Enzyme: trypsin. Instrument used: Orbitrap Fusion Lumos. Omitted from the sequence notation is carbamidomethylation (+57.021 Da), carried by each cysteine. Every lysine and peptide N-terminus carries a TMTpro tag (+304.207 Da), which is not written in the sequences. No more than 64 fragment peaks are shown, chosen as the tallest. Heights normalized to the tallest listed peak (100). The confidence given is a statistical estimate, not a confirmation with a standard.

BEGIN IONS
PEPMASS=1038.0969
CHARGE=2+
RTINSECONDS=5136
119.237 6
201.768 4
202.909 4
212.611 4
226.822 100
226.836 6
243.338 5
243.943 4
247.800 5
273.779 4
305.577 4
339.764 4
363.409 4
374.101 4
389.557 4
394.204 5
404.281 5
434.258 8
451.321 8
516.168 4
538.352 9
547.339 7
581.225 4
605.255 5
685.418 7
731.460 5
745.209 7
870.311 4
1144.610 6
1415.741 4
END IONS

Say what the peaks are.
434.258  b1
451.321  y1
538.352  y2
547.339  b2
685.418  y3
731.460  b4
1144.610  y8

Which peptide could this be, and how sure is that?
EIIASITGDSVFSK
Estimated confidence: 99%

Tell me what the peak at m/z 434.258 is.
m/z 434.258 is b1: the first residue (E), charge 1+.